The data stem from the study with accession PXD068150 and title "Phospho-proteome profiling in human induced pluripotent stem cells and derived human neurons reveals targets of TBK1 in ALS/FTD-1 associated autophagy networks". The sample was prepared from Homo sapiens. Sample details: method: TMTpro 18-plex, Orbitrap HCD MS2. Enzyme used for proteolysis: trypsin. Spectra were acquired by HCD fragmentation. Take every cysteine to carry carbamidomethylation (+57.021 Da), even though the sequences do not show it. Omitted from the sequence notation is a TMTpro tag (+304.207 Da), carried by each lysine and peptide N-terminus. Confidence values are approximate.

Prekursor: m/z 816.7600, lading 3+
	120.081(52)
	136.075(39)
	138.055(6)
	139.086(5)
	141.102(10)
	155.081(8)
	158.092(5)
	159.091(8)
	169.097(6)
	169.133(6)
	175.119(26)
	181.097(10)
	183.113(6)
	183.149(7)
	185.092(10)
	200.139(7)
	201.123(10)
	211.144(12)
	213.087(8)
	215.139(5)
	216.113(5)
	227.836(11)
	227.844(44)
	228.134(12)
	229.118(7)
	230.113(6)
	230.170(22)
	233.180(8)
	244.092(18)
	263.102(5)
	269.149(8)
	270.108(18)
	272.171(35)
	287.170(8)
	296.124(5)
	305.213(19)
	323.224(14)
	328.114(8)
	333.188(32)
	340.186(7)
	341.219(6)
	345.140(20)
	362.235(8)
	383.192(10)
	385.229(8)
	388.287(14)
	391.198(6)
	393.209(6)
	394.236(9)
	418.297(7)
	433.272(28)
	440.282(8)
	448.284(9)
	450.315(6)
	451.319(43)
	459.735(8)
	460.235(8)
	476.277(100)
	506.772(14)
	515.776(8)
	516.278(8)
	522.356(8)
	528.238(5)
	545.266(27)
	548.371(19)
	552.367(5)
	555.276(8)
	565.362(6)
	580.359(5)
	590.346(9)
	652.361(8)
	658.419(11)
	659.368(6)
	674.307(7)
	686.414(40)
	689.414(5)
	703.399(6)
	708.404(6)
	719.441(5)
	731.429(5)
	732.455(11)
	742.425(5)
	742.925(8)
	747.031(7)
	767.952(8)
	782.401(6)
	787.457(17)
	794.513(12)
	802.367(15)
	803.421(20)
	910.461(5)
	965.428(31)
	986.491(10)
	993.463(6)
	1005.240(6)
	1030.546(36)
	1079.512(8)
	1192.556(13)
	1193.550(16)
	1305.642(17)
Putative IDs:
1) GNPLTQDILNLYQEPDGTR, probability 99%
Modifications: only the fixed ones
Molecular formula: C100[13C]7H171N27[15N]2O36
Mass error: -1.4 ppm
Share of listed intensity explained: 40%
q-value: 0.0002
Protein match: CCR4-NOT transcription complex subunit 6 (CNOT6, Q9ULM6)
Taxon: Homo sapiens
Observed mass: 2447.258 Da
Labelled peaks: 136.075 (immonium Y); 158.092 (y1-NH3+); 175.119 (y1+); 270.108 (PDG internal); 305.213 (whole tag); 333.188 (y3+); 341.219 (ILN internal); 345.140 (TQD internal); 362.235 (b1+); 391.198 (NLY internal); 448.284 (a2+); 476.277 (b2+); 528.238 (y5-NH3+); 545.266 (y5+); 555.276 (PLTQD internal); 658.419 (a4+); 674.307 (y6+); 686.414 (b4+); 787.457 (b5+); 802.367 (y7+); 965.428 (y8+); 1030.546 (b7+); 1192.556 (y10+); 1193.550 (y10+ M+1); 1305.642 (y11+)